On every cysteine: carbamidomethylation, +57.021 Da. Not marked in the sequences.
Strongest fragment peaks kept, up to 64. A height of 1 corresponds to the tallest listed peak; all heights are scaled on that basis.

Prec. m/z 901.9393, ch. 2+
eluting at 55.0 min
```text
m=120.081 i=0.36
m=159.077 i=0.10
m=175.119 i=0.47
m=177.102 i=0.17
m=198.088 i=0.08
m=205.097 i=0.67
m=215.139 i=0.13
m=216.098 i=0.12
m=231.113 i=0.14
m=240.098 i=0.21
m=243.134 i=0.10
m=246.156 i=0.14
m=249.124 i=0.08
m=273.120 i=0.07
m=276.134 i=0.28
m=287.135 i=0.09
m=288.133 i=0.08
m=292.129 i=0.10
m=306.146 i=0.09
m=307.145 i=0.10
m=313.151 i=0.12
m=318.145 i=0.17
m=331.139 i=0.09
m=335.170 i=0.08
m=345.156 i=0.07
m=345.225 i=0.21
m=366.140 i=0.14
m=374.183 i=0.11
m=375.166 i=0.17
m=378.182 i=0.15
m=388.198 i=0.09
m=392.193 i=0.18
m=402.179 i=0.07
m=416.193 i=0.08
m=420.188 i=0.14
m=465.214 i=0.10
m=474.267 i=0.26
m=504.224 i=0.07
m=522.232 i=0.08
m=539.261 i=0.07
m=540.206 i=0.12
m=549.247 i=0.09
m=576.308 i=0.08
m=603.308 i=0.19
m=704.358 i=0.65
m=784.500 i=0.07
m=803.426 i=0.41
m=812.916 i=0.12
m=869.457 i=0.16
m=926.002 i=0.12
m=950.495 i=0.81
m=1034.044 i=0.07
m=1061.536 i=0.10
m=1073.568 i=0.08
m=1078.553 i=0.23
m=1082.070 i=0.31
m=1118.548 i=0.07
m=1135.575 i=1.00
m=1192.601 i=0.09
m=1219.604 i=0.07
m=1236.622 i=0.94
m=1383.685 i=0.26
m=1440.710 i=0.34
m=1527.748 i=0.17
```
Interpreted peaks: [(175.119, "y1"), (246.156, "y2"), (345.225, "y3"), (474.267, "y4"), (603.308, "y5"), (704.358, "y6"), (803.426, "y7"), (950.495, "y8"), (1078.553, "y9"), (1135.575, "y10"), (1236.622, "y11"), (1383.685, "y12"), (1440.710, "y13"), (1527.748, "y14"), (205.097, "b2"), (276.134, "b3"), (420.188, "b5"), (1118.548, "y10-NH3"), (1219.604, "y11-NH3"), (345.156, "b4-H2O"), (402.179, "b5-H2O"), (549.247, "b6-H2O"), (177.102, "a2"), (392.193, "a5"), (159.077, "internal-AS"), (198.088, "internal-GAS-H2O"), (216.098, "internal-GAS"), (231.113, "internal-FT-H2O"), (249.124, "internal-FT"), (273.120, "internal-GASG"), (287.135, "internal-TGQ"), (288.133, "internal-GFT-H2O"), (292.129, "internal-SGF"), (306.146, "internal-GFT"), (120.081, "imm F")]
Top candidate: FGASGFTGQFVTEEVAR
Confidence: 0.99
Competing matches: n/a
Modifications: none
Bond coverage: 15 of 16
Source protein: Saccharopine dehydrogenase-like oxidoreductase (SCCPDH, Q8NBX0)
Position in protein: 13-29
Taxon: Homo sapiens
Stretches of unproven order: F1-G2

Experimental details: Organism: Homo sapiens. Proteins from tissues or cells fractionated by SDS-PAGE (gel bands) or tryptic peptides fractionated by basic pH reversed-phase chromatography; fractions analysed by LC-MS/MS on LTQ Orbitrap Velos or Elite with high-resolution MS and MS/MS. Sample conditions: clinical group: histologically normal; time: adult; material: monocytes; extract: basic reversed-phase peptide fractionation; method: basic reversed-phase fractionation, LTQ Orbitrap Elite; fraction: 26. Peptides were fragmented with HCD.